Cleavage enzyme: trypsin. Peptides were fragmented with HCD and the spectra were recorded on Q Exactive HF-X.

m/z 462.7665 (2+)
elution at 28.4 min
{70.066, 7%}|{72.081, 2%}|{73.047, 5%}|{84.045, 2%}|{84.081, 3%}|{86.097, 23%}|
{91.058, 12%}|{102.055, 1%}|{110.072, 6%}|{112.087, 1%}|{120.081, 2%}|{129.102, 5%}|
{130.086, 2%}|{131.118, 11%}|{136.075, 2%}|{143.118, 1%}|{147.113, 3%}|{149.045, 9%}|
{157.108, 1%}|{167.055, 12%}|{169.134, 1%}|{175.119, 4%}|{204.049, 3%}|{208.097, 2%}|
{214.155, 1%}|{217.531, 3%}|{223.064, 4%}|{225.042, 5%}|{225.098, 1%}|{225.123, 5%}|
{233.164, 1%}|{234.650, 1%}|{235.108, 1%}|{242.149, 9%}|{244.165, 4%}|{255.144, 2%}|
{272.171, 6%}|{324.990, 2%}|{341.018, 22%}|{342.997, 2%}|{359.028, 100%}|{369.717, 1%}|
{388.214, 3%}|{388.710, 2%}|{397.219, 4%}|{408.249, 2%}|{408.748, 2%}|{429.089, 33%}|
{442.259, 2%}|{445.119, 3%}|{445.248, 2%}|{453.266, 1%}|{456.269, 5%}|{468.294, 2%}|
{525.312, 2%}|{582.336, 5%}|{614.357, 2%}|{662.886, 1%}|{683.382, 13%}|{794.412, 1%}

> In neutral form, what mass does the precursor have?
Result 923.518 Da; calc: (m/z − 1.00728) × 2.

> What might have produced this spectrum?
LQTGGPVPR
P(correct): 99%
Not ruled out: none in contention

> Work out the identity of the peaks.
70.066 [imm(P)], 72.081 [imm(V)], 84.045 [imm(Q-NH3)], 86.097 [imm(L/I)], 112.087 [imm(R-NH3)], 157.108 [y1-H2O], 175.119 [y1], 214.155 [a2], 225.123 [b2-NH3], 234.650 [y4 2+], 242.149 [b2], 255.144 [y2-NH3], 272.171 [y2], 397.219 [y8-H2O 2+], 468.294 [y4], 525.312 [y5], 582.336 [y6], 683.382 [y7], 794.412 [y8-NH3]

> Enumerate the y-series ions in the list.
y1, y2, y4, y5, y6 and y7.

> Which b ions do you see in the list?
b2.

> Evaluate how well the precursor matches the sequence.
Computed m/z 462.7667, giving -0.5 ppm error.

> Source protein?
MAP3K12-binding inhibitory protein 1 (Mbip, Q99LQ1), residues 259 to 267.